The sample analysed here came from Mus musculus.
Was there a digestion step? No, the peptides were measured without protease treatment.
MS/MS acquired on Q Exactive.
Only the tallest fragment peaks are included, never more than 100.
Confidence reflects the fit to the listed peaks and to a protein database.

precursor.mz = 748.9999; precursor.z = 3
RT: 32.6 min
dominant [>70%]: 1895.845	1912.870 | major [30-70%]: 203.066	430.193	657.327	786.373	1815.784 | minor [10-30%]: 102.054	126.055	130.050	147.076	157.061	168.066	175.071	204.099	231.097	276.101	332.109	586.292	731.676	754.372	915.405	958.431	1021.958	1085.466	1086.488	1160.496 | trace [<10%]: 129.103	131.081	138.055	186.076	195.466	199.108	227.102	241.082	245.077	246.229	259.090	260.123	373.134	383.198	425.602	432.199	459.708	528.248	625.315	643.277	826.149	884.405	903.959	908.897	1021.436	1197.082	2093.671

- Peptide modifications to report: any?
  None.

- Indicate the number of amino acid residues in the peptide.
  20 residues in total.

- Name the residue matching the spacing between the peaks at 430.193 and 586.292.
  Measured gap 156.099 versus residue mass 156.101: a match to arginine (R).

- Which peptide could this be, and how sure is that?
  SDEPERIEESGTEEARPEGQ - confident, 99%

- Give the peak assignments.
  [(1912.870, "b17"), (1895.845, "b17-NH3"), (1815.784, "b16"), (786.373, "y7"), (657.327, "y6"), (203.066, "b2"), (430.193, "y4"), (102.054, "Imm-E"), (915.405, "y8"), (175.071, "a2"), (1085.466, "b9"), (586.292, "y5"), (147.076, "y1"), (130.050, "y1-NH3"), (754.372, "int(PERIEE)"), (204.099, "y2"), (332.109, "b3"), (231.097, "int(TE)"), (1160.496, "y11"), (1021.958, "y18++"), (227.102, "int(EP)"), (1021.436, "b18++"), (199.108, "int(EP-CO)"), (241.082, "int(EE-H2O)"), (245.077, "int(DE)"), (528.248, "y10-H2O++"), (259.090, "int(EE)")]

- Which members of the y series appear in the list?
  y1, y2, y4, y5, y6, y7, y8, y11 and y18.

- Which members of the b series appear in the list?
  b2, b3, b9, b16, b17 and b18.

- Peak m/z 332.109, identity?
  Identity of m/z 332.109: b3 - the first 3 residues (SDE), charge 1+.

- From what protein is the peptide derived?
  SWI/SNF complex subunit SMARCC2 (Smarcc2, Q6PDG5), residues 745 to 764.